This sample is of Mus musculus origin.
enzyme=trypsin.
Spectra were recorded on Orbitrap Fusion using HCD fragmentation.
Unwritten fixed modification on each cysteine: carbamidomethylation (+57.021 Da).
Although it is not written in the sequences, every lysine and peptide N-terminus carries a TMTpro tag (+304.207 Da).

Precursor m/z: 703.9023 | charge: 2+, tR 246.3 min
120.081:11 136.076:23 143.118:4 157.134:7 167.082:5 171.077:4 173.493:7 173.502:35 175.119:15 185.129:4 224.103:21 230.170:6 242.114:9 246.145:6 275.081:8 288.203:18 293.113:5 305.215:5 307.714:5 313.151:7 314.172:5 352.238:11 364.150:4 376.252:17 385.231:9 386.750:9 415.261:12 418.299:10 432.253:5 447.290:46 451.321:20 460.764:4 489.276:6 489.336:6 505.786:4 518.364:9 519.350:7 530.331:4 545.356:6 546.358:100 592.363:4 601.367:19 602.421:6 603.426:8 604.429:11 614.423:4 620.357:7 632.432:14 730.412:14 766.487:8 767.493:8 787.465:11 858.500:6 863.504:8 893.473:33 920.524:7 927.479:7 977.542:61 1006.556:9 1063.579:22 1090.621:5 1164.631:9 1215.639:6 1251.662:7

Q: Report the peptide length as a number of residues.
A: 11 amino acid residues.

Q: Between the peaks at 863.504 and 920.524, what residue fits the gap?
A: Here the gap is 57.020, a match for glycine (G) with its residue mass of 57.021.

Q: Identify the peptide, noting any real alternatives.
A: LTLACGGIALN
Probability: 99%

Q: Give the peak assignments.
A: b7 (977.542); b3 (632.432); a3 (604.429); b1 (418.299); b5 (863.504); b6 (920.524); b2 (519.350); y2 (246.145); whole tag (305.215); b8 (1090.621); b3-H2O (614.423)

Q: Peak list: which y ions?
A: y2.